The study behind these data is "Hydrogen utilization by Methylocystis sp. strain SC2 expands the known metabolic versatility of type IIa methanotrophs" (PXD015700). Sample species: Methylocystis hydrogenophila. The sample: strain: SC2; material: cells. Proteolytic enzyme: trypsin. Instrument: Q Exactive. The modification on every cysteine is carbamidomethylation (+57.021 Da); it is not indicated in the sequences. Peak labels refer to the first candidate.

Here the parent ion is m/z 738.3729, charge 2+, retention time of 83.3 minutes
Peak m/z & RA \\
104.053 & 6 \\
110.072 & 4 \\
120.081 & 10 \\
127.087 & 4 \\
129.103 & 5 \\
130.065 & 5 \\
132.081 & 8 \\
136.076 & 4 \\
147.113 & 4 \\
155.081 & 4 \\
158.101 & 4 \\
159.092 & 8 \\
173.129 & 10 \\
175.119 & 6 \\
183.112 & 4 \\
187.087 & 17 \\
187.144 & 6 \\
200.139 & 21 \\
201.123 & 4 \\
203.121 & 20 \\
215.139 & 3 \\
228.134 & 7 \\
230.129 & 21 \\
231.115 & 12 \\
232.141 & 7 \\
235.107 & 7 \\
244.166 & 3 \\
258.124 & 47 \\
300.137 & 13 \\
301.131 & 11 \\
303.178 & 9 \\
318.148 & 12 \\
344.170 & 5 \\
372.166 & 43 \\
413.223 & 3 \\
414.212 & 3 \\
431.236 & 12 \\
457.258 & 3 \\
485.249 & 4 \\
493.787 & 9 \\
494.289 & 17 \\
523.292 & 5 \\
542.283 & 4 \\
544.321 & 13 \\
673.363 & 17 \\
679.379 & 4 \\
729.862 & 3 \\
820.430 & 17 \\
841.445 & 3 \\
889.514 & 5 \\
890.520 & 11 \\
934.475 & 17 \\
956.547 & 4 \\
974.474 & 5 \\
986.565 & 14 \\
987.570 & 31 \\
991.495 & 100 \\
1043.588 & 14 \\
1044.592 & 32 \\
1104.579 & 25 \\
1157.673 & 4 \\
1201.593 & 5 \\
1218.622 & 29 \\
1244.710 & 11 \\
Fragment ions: Imm-F 120.081; Imm-W 159.092; y1 175.119; internal NI-28 200.139; internal NI 228.134; a2 230.129; y2 232.141; b2 258.124; internal WN 301.131; y3 303.178; a3 344.170; b3 372.166; y4-18 413.223; y4-17 414.212; y4 431.236; a4 457.258; b4 485.249; y5 544.321; y6 673.363; parent-17^2 729.862; y7 820.430; y8 934.475; y9-17 974.474; y9 991.495; y10 1104.579; y11-17 1201.593; y11 1218.622
Ranking:
1) AWNIGNFEIQAGR | 99%
Modified residues: none | Monoisotopic mass: 1474.7317 Da | Bonds covered: 11 of 12
Further peaks fit a co-eluting peptide: MVSIGPPLGVYGGVK [z=2] - y1 147.113; b2 231.115; b3 318.148; y5 523.292; y7 679.379; y9 889.514; y10 986.565; y11 1043.588